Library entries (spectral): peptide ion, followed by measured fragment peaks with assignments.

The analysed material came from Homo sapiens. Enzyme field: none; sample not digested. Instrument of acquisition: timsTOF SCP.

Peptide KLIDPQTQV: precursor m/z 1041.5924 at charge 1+
408.245 73
410.211 100
437.175 75
442.195 121 [int DPQT]
453.291 74
458.226 64 [y4-NH3]
470.298 240 [b4]
497.249 54
499.273 103
510.259 53
537.266 51
544.164 53
553.251 61
554.278 123
572.305 1000 [y5]
583.305 111
584.382 60
610.314 70
619.294 81
668.357 61
683.331 73
687.341 128 [y6]
695.415 161 [b6]
696.408 69 [b6 isotope]
700.386 85
701.393 142
768.462 58 [a7]
778.401 66
796.457 163 [b7]
800.417 129 [y7]
844.371 93
906.471 59
924.524 177 [b8]
943.477 75
956.515 61
978.456 118
995.562 51
1014.562 190
1023.592 113 [parent-H2O]
1024.608 509
How sure: almost certain